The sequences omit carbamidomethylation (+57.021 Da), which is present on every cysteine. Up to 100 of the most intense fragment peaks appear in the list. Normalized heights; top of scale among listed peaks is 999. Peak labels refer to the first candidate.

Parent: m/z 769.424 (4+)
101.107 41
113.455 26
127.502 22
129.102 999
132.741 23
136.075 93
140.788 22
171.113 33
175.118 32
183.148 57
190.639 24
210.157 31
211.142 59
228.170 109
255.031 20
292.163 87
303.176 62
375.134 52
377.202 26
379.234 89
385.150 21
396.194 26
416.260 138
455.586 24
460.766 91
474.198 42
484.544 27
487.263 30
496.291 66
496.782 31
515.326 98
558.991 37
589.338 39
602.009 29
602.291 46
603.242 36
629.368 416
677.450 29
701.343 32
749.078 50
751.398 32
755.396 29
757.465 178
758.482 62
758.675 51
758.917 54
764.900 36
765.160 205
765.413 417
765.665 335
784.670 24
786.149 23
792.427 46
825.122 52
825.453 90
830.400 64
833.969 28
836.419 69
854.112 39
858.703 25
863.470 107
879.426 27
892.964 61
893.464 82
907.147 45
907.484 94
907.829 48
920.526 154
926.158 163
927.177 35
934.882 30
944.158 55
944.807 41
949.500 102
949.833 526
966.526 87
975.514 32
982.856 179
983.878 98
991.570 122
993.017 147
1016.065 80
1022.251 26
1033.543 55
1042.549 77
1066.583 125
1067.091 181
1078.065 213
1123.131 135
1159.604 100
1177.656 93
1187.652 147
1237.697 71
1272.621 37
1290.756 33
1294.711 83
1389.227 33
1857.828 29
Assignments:
m/z 175.12: y1
m/z 303.18: y3
m/z 416.26: y4
m/z 515.33: y5
m/z 629.37: y6
m/z 757.47: y7
m/z 379.23: y7²⁺
m/z 920.53: y8
m/z 460.77: y8²⁺
m/z 991.57: y9
m/z 496.29: y9²⁺
m/z 1177.66: y11
m/z 589.34: y11²⁺
m/z 1290.76: y12
m/z 966.53: y17²⁺
m/z 1016.07: y18²⁺
m/z 1066.58: y19²⁺
m/z 1123.13: y20²⁺
m/z 749.08: y20³⁺
m/z 1187.65: y21²⁺
m/z 825.12: y22³⁺
m/z 1294.71: y23²⁺
m/z 863.47: y23³⁺
m/z 907.15: y24³⁺
m/z 926.16: y25³⁺
m/z 949.83: y26³⁺
m/z 982.86: y27³⁺
m/z 228.17: b2
m/z 487.26: b5
m/z 602.29: b6
m/z 830.40: b8
m/z 1272.62: b12
m/z 701.34: b13²⁺
m/z 836.42: b15²⁺
m/z 892.96: b16²⁺
m/z 949.50: b17²⁺
m/z 993.02: b18²⁺
m/z 1042.55: b19²⁺
m/z 1078.07: b20²⁺
m/z 1159.60: b21²⁺
m/z 854.11: b23³⁺
m/z 210.16: b2-H2O
m/z 211.14: b2-NH3
m/z 1033.54: b19-H2O²⁺
m/z 101.11: a1
m/z 765.16: p-NH3⁴⁺
m/z 171.11: internal VA
m/z 292.16: internal YK
m/z 375.13: internal AGMD
m/z 136.08: imm. Y
m/z 765.41: p-NH3⁴⁺ isotope
m/z 765.67: p-NH3⁴⁺ 2nd isotope
m/z 825.45: y22³⁺ isotope
m/z 893.46: b16²⁺ isotope
m/z 907.48: y24³⁺ isotope
m/z 1067.09: y19²⁺ isotope
Candidates:
1. KVAGMDVELTVEERNLLSVAYKNVIGAR: 0.99
Modified residues: none; Intensity explained: 72%; Backbone bonds with an ion: 25 of 27; Organism: Homo sapiens

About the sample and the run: Sample species: Homo sapiens. Protein cleavage by trypsin. These are HCD spectra.